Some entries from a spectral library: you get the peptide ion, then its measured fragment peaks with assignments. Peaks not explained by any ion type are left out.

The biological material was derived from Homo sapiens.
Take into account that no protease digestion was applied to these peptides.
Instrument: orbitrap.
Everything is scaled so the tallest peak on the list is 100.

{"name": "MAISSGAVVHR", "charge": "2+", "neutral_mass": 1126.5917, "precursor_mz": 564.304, "mz_array": [812.437,203.085,86.097,725.409,173.129,175.090,638.375,201.124,925.529,175.120,104.053,110.072,406.723,411.248,316.170,996.568,312.179,510.316,463.262,157.134,581.350,185.128,403.203,183.114], "intensity_array": [100,52,47,41,32,29,28,23,21,17,12,9,8,8,8,7,6,6,5,4,4,3,3,2], "ann": ["y8","b2","immonium L/I","y7","int(IS-CO)","a2","y6","int(IS)","y9","y1","immonium M","immonium H","y8 2+","y3","b3","y10","y2","y4","y9 2+","int(AI-CO)","y5","int(AI)","b4","int(IS-H2O)"]}
Est. probability: 0.99

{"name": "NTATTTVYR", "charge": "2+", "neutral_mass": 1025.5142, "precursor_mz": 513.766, "mz_array": [811.431,740.395,216.098,74.061,639.348,188.103,175.119,538.300,87.056,269.125,198.087,437.251,199.072,338.182,321.153,287.134], "intensity_array": [100,89,54,46,42,41,39,26,12,11,10,10,7,7,7,6], "ann": ["y7","y6","b2","immonium T","y5","a2","y1","y4","a1","b3-H2O","b2-H2O","y3","b2-NH3","y2","y2-NH3","b3"]}
Est. probability: 0.99

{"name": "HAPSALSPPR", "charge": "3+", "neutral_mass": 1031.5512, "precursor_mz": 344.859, "mz_array": [623.352,86.097,276.167,110.072,209.104,175.119,456.258,464.226,369.225,181.109,272.172], "intensity_array": [100,82,54,53,42,32,17,12,11,11,5], "ann": ["y6-NH3","immonium L/I","y5-H2O 2+","immonium H","b2","y1","y4","b5","y3","a2","y2"]}
Est. probability: 0.98

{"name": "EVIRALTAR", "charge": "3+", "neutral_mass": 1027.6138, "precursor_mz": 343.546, "mz_array": [86.097,480.294,800.511,687.426,347.204,175.119,551.331,669.416,246.156,782.499,72.080,899.579,201.124,531.325,112.087,158.093,84.045,460.289,74.061,670.403,173.093,102.055,513.314,145.097,211.107,330.178,664.415,324.193,229.129,270.192,442.278,174.106,383.237], "intensity_array": [100,88,88,78,70,39,37,22,17,15,15,14,12,10,10,8,8,7,6,6,5,4,4,4,3,3,3,3,3,2,2,2,1], "ann": ["immonium L/I","b4-H2O","y7","y6","y3","y1","b5-H2O","y6-H2O","y2","y7-H2O","immonium V","y8","a2","y5","immonium R-NH3","y1-NH3","immonium E-H2O","y4","immonium T","y6-NH3","int(TA)","a1","y5-H2O","int(TA-CO)","b2-H2O","y3-NH3","b6-H2O","b3-H2O","y2-NH3","int(IR)","y4-H2O","y3 2+","b7-H2O 2+"]}
Est. probability: 0.99

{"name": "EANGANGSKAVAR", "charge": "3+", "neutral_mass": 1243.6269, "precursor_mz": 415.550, "mz_array": [1027.529,930.516,802.455,1044.556,175.120,183.077,785.429,688.411,345.224,344.708,173.092,246.157,87.056,1098.568,544.358,297.120,437.249,102.056,631.393,172.072,457.248,354.140,1115.591,243.109], "intensity_array": [100,97,86,33,28,27,27,25,21,20,20,19,18,15,15,14,14,12,11,10,9,9,8,6], "ann": ["y11-NH3","y10","y8","y11","y1","b2-H2O","y8-NH3","y7","y3","y7 2+","a2","y2","immonium N","y12-NH3","y5","b3-H2O","y9 2+","a1","y6","int(NG)","y10-NH3 2+","b4-H2O","y12","int(ANG)"]}
Est. probability: 0.99